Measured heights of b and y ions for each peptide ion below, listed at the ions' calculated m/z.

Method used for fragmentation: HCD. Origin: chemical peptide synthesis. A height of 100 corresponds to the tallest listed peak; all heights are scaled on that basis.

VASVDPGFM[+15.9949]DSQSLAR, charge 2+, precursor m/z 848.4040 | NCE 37
1339.59;5.0 "y12"
1224.57;37.3 "y11"
1127.52;20.2 "y10"
1070.49;6.4 "y9"
923.43;19.6 "y8"
776.39;48.6 "y7"
773.38;1.1 "b8"
661.36;100.0 "y6"
612.79;52.4 "y11++"
574.33;14.3 "y5"
535.75;3.3 "y9++"
472.24;4.5 "b5"
462.22;2.6 "y8++"
446.27;18.8 "y4"
359.24;10.1 "y3"
258.14;46.8 "b3"
246.16;15.2 "y2"
175.12;26.9 "y1"
171.11;65.4 "b2"

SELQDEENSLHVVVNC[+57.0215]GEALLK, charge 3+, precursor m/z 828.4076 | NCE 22
1338.72;1.6 "y12"
1201.66;2.7 "y11"
1169.06;1.8 "b21++"
1134.07;44.2 "y20++"
1102.59;7.6 "y10"
1077.53;64.4 "y19++"
1020.45;1.0 "b18++"
1013.50;100.0 "y18++"
1003.52;20.9 "y9"
955.99;25.7 "y17++"
945.38;2.0 "b8"
927.42;1.9 "b16++"
904.46;17.0 "y8"
891.46;27.7 "y16++"
847.41;3.1 "b15++"
831.34;3.8 "b7"
826.94;19.3 "y15++"
790.38;12.9 "b14++"
769.92;11.4 "y14++"
740.85;16.3 "b13++"
726.41;3.5 "y13++"
702.29;8.7 "b6"
691.32;14.3 "b12++"
669.86;8.5 "y12++"
641.78;3.2 "b11++"
630.38;4.6 "y6"
601.33;1.8 "y11++"
573.25;9.1 "b5"
502.27;3.9 "y9++"
458.22;21.6 "b4"
452.73;3.1 "y8++"
444.32;2.1 "y4"
373.28;2.1 "y3"
330.17;41.0 "b3"
260.20;3.9 "y2"
217.08;86.3 "b2"
147.11;4.3 "y1"

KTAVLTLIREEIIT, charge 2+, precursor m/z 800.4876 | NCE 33
1471.87;6.8 "y13"
1370.83;28.9 "y12"
1367.83;11.2 "b12"
1299.79;25.7 "y11"
1254.74;24.9 "b11"
1200.72;87.4 "y10"
1125.70;1.8 "b10"
1087.64;88.1 "y9"
996.66;2.4 "b9"
986.59;32.6 "y8"
873.50;30.7 "y7"
840.56;4.4 "b8"
760.42;22.1 "y6"
740.96;28.2 "b13++"
727.47;13.7 "b7"
684.42;78.8 "b12++"
627.87;100.0 "b11++"
614.39;14.4 "b6"
563.35;6.7 "b10++"
513.34;26.5 "b5"
498.83;2.0 "b9++"
400.26;30.5 "b4"
364.24;1.8 "b7++"
301.19;16.9 "b3"
233.15;23.1 "y2"
230.15;29.2 "b2"
120.07;9.5 "y1"

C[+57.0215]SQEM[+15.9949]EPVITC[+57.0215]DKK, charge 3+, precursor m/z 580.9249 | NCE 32
960.52;56.9 "y8"
863.47;18.4 "y7"
781.25;61.6 "b6"
764.40;100.0 "y6"
747.35;8.9 "y12++"
652.21;14.8 "b5"
651.31;72.7 "y5"
550.27;27.5 "y4"
505.17;26.7 "b4"
480.76;38.2 "y8++"
376.13;12.1 "b3"
275.21;29.1 "y2"
147.11;35.3 "y1"

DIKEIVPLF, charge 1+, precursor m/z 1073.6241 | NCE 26
958.60;1.9 "y8"
908.55;7.9 "b8"
845.51;3.0 "y7"
795.46;4.0 "b7"
717.42;0.6 "y6"
698.41;100.0 "b6"
599.34;26.8 "b5"
486.26;13.8 "b4"
475.29;8.5 "y4"
376.22;9.6 "y3"
357.21;3.7 "b3"

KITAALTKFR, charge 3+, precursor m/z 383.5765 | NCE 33
907.54;18.2 "y8"
806.49;34.8 "y7"
735.45;43.7 "y6"
664.41;36.0 "y5"
598.39;3.1 "b6"
551.33;100.0 "y4"
510.81;4.6 "y9++"
485.31;16.7 "b5"
454.27;21.4 "y8++"
450.28;50.9 "y3"
414.27;7.5 "b4"
403.75;16.4 "y7++"
368.23;19.8 "y6++"
343.23;2.1 "b3"
332.71;12.3 "y5++"
322.19;42.6 "y2"
276.17;10.8 "y4++"
242.19;3.0 "b2"
225.64;3.2 "y3++"
175.12;25.0 "y1"

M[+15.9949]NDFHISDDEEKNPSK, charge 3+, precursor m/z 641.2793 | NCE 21
1349.49;8.2 "b11"
1220.45;8.6 "b10"
1148.51;6.3 "y10"
1091.41;13.1 "b9"
1061.47;4.6 "y9"
976.38;28.0 "b8"
946.45;4.3 "y8"
887.90;28.5 "y15++"
861.36;2.8 "b7"
830.88;73.5 "y14++"
796.32;20.6 "b13++"
773.36;60.7 "y13++"
739.30;9.6 "b12++"
702.38;17.7 "y6"
699.83;55.0 "y12++"
675.25;15.4 "b11++"
661.24;20.7 "b5"
631.30;46.8 "y11++"
610.73;17.1 "b10++"
574.76;41.4 "y10++"
573.34;15.5 "y5"
546.21;10.9 "b9++"
531.24;4.8 "y9++"
524.18;10.7 "b4"
488.70;6.4 "b8++"
473.73;100.0 "y8++"
445.24;18.1 "y4"
416.21;31.3 "y7++"
387.67;8.9 "b6++"
377.11;29.5 "b3"
351.69;26.6 "y6++"
331.20;20.2 "y3"
331.12;2.7 "b5++"
287.17;5.9 "y5++"
262.09;31.4 "b2"
234.14;3.4 "y2"
147.11;21.9 "y1"

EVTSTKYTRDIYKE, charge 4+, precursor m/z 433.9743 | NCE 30
1087.54;2.9 "y8"
1066.55;1.6 "b9"
924.48;2.6 "y7"
809.40;1.3 "b7"
752.89;2.6 "y12++"
702.36;11.7 "y11++"
667.33;1.5 "y5"
658.85;17.1 "y10++"
608.32;21.4 "y9++"
552.30;1.8 "y4"
544.27;31.4 "y8++"
535.28;10.0 "y13+++"
533.78;5.2 "b9++"
529.28;3.1 "b13+++"
502.26;100.0 "y12+++"
468.58;79.0 "y11+++"
462.74;7.4 "y7++"
439.57;17.2 "y10+++"
439.22;4.8 "y3"
412.22;1.9 "y6++"
405.88;5.5 "y9+++"
276.16;12.3 "y2"
229.12;1.9 "b2"
148.06;41.4 "y1"

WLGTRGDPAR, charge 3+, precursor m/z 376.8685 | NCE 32
614.34;0.4 "b5"
515.26;6.0 "y5"
471.76;35.2 "y9++"
458.24;0.5 "b4"
458.24;0.5 "y4"
442.22;1.7 "b8++"
415.22;28.1 "y8++"
386.71;2.4 "y7++"
357.19;1.5 "b3"
343.21;100.0 "y3"
336.18;1.2 "b6++"
336.18;1.2 "y6++"
300.17;0.5 "b2"
246.16;3.1 "y2"
175.12;39.8 "y1"
172.11;2.1 "y3++"

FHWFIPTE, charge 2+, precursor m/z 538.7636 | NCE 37
731.37;12.3 "b5"
618.28;33.3 "b4"
471.21;100.0 "b3"
459.24;0.6 "y4"
346.16;39.1 "y3"
285.13;98.4 "b2"
249.11;34.3 "y2"
148.06;31.2 "y1"

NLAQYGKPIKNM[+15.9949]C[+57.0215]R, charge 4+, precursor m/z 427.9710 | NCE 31
1119.58;1.1 "y9"
934.46;23.6 "y7"
872.46;2.7 "b8"
837.41;4.7 "y6"
741.37;6.1 "y12++"
724.32;22.1 "y5"
705.85;5.5 "y11++"
647.31;3.7 "b6"
641.82;71.0 "y10++"
596.23;20.1 "y4"
560.29;28.7 "y9++"
531.78;6.8 "y8++"
494.58;13.1 "y12+++"
482.18;5.6 "y3"
470.90;4.4 "y11+++"
467.73;100.0 "y7++"
436.73;4.9 "b8++"
428.22;20.3 "y10+++"
419.21;10.4 "y6++"
373.86;2.7 "y9+++"
362.67;12.4 "y5++"
335.15;3.9 "y2"
312.16;19.4 "y7+++"
298.62;2.0 "y4++"
228.13;8.5 "b2"
175.12;5.8 "y1"